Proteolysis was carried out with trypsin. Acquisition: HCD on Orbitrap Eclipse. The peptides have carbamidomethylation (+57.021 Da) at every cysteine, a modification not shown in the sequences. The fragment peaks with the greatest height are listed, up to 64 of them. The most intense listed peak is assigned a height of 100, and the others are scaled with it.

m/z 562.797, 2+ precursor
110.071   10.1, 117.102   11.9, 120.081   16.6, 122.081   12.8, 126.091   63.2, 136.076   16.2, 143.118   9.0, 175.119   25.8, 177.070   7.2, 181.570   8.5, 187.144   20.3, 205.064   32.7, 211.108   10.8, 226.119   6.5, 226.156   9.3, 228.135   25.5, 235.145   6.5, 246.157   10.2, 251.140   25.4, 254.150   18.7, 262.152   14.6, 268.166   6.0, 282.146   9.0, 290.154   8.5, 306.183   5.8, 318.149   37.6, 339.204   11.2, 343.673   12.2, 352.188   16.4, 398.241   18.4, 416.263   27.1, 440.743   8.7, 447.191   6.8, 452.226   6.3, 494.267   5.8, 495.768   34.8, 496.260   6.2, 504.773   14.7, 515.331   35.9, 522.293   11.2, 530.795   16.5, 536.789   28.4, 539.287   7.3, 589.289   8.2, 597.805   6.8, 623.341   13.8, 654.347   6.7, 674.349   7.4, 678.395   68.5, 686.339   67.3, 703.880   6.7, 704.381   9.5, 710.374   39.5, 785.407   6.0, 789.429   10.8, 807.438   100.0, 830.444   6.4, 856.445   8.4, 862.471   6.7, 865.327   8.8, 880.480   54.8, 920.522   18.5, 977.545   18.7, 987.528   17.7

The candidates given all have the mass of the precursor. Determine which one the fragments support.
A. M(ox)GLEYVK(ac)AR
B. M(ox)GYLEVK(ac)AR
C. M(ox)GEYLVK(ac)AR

A

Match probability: 99%
Fragment annotation: y1+ 175.119 | y2+ 246.157 | y3+ 416.263 | y4+ 515.331 | y5+ 678.395 | y6+ 807.438 | y7+ 920.522 | y8+ 977.545 | b2+ 205.064 | b3+ 318.149 | b4+ 447.191 | y6-H2O+ 789.429 | b3-CH4SO+ 254.150 | a2+ 177.070 | a3+ 290.154 | prec-CH4SO++ 530.795 | K(ac)-NH3 immonium 126.091 | Y immonium 136.076 | K(ac) immonium 143.118